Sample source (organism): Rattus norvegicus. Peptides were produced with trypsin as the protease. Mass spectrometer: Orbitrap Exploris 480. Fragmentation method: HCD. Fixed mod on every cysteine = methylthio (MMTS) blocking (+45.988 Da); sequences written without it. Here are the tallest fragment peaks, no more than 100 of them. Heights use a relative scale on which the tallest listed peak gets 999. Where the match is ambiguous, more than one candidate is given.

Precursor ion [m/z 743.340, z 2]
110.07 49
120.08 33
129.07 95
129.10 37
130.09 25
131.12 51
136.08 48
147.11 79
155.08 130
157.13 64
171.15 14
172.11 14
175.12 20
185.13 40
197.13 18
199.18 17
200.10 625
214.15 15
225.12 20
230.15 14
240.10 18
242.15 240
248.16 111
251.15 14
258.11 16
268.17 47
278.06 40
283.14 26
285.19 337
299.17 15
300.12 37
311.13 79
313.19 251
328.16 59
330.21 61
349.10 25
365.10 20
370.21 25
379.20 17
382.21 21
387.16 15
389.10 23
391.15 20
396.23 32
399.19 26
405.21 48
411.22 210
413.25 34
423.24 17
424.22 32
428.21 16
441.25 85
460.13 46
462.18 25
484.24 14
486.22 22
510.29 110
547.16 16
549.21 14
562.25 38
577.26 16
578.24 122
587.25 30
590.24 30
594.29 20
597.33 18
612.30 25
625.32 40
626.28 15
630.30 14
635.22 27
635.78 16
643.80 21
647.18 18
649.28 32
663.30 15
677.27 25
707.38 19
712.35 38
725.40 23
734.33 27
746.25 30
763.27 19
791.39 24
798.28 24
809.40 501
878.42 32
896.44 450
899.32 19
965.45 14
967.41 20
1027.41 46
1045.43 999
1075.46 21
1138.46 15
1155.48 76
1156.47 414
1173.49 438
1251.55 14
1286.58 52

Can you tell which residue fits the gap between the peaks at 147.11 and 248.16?
The interval measures 101.05 and matches threonine (T), residue mass 101.05.

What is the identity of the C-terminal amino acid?
Lysine [K].

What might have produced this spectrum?
AGALQCSPSDVYTK - secure

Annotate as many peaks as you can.
1045.43 y9; 200.10 b3; 809.40 y7; 896.44 y8; 1173.49 y10; 1156.47 y10-17; 285.19 a4; 313.19 b4; 242.15 int(LQ); 411.22 y3; 578.24 y10-18^2+; 248.16 y2; 510.29 y4; 129.07 b2; 441.25 b5; 147.11 y1; 1155.48 y10-18; 157.13 int(AL-28); 1286.58 y11; 136.08 imm Y; 405.21 y7^2+; 1027.41 y9-18; 625.32 y5; 185.13 int(AL); 278.06 int(QC); 562.25 a6; 712.35 y6; 300.12 int(PSD); 129.10 y1-18; 413.25 a5; 424.22 b5-17; 878.42 y8-18; 587.25 y10^2+; 590.24 b6; 734.33 precursor-18^2+; 399.19 int(PSDV); 370.21 int(GALQ); 130.09 y1-17; 462.18 int(ALQC); 791.39 y7-18; 1075.46 b11; 643.80 y11^2+; 365.10 int(QCS); 391.15 int(LQC); 423.24 b5-18; 663.30 int(PSDVYT); 214.15 int(LQ-28); 172.11 a3; 230.15 y2-18

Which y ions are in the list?
y1, y2, y3, y4, y5, y6, y7, y8, y9, y10 and y11.